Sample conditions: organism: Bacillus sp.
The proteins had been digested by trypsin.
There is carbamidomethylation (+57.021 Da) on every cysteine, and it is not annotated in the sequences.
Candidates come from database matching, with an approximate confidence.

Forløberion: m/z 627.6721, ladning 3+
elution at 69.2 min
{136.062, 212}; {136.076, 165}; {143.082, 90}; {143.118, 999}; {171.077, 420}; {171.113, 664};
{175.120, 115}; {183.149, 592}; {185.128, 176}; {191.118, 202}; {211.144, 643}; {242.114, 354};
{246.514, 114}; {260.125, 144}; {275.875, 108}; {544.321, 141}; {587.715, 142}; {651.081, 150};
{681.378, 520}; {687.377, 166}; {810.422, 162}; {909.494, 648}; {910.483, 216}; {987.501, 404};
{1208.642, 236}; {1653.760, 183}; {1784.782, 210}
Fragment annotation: 175.12: y1; 544.32: y4; 681.38: y5; 810.42: y6; 909.49: y7; 1208.64: y10; 171.11: b2; 143.12: a2; 185.13: internal IA
First choice: GIAFGNIDAIVEHIQQR
Match confidence: strong
Modified residues: none; Mass error: +2.1 ppm; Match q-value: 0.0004; Precursor neutral mass: 1879.994 Da